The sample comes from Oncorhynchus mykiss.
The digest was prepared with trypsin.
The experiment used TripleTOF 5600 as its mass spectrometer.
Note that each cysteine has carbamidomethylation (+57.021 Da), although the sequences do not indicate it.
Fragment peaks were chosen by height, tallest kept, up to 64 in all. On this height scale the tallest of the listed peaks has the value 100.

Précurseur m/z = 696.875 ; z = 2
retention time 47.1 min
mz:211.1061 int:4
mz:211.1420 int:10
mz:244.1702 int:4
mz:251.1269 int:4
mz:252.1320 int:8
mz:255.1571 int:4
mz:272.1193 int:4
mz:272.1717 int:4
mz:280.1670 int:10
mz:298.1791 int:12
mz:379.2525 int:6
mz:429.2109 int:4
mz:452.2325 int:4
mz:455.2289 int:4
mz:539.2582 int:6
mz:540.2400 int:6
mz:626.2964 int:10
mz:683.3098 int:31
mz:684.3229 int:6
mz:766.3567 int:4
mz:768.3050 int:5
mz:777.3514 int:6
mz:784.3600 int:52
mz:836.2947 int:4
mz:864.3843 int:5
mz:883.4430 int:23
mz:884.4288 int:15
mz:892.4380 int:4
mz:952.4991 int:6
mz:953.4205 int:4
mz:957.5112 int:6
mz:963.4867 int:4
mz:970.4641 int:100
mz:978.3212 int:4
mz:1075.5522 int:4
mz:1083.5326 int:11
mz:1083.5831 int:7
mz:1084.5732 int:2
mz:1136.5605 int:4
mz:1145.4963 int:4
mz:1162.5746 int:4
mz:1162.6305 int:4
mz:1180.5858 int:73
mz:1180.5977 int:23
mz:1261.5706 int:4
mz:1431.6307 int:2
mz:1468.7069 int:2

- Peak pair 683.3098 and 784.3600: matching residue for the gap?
  The residue mass of threonine (T) is 101.0477, which matches the gap of 101.0502.

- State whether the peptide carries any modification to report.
  No reportable modification.

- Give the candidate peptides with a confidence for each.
  VIPISVTGSSYNR
Confidence: confident, 99%

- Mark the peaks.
  280.1670 internal PIS-H2O | 298.1791 internal PIS | 452.2325 y(3) | 539.2582 y(4) | 626.2964 y(5) | 683.3098 y(6) | 766.3567 y(7)-H2O | 784.3600 y(7) | 883.4430 y(8) | 953.4205 y(9)-NH3 | 970.4641 y(9) | 1083.5326 y(10) | 1162.5746 y(11)-H2O | 1180.5977 y(11)

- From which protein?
  Synemin, intermediate filament protein (synm, A0A8C7RFU1), residues 377 to 389; it is shared, with other genes numbering 1.

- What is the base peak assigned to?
  The ion observed at m/z 970.4641 is y(9). It represents the last 9 residues (SVTGSSYNR), charge 1+.